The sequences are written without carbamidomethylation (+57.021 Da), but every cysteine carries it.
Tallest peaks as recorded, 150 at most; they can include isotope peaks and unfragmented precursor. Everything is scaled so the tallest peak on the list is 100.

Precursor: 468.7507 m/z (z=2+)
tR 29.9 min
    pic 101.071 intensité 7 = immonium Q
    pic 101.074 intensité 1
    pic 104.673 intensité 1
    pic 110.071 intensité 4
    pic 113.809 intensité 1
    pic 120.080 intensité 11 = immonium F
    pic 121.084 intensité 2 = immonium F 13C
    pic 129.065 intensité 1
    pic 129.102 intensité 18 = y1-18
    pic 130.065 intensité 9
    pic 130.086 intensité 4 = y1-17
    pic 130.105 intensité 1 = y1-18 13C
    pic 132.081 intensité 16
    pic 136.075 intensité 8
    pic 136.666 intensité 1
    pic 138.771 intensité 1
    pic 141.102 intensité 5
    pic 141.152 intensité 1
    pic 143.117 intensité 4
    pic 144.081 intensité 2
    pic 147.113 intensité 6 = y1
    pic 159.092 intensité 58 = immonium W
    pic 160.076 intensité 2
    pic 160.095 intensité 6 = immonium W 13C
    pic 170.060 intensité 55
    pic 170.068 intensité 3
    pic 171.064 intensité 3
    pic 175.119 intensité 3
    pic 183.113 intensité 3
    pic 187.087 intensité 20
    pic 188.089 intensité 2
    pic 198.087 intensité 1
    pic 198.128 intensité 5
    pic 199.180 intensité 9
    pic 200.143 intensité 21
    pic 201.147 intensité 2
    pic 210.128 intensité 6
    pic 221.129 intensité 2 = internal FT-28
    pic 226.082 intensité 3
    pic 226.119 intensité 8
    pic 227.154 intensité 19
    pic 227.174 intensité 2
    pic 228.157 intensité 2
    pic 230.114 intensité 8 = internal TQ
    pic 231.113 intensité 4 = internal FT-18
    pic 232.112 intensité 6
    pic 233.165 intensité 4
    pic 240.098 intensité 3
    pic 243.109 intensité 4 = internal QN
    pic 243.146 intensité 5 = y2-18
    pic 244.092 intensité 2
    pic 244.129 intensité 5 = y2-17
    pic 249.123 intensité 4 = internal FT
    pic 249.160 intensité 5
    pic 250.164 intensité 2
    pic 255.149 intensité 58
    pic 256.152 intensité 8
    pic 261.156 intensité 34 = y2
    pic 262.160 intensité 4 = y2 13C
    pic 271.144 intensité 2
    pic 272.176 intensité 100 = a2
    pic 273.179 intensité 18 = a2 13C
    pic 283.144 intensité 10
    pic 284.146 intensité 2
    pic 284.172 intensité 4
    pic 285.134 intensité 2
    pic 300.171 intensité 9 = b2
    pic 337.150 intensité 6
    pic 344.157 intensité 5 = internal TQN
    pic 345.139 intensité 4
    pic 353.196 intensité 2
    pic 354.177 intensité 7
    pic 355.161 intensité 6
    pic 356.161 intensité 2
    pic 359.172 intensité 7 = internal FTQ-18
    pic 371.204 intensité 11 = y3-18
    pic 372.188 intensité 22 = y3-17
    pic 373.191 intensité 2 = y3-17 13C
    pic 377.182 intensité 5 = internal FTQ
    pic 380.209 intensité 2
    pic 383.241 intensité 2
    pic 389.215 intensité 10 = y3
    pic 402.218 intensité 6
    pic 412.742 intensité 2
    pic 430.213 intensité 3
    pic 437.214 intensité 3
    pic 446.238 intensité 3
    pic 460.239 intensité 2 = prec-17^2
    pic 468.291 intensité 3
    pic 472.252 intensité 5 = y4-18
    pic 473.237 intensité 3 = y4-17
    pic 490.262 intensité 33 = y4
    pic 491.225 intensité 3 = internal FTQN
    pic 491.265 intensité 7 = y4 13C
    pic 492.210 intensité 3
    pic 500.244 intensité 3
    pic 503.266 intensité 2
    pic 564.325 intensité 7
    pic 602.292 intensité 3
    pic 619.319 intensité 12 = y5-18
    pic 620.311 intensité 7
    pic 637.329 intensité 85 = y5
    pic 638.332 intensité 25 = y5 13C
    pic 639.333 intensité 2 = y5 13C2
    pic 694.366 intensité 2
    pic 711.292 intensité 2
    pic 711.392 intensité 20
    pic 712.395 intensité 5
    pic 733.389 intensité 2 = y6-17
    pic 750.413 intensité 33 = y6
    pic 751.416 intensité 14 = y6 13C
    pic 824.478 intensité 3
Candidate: WIFTQNK (confidence 0.99)
Mods: none
Calculated monoisotopic mass: 935.4865 Da
Error: +0.4 ppm
Explained intensity: 58%
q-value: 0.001

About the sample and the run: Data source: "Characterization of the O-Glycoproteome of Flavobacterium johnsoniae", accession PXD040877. Biological source: Flavobacterium johnsoniae UW101. The sample: strain: UW101; extract: SDS-PAGE gel bands, trypsin digest. Protease: trypsin. The data come from Orbitrap Fusion Lumos.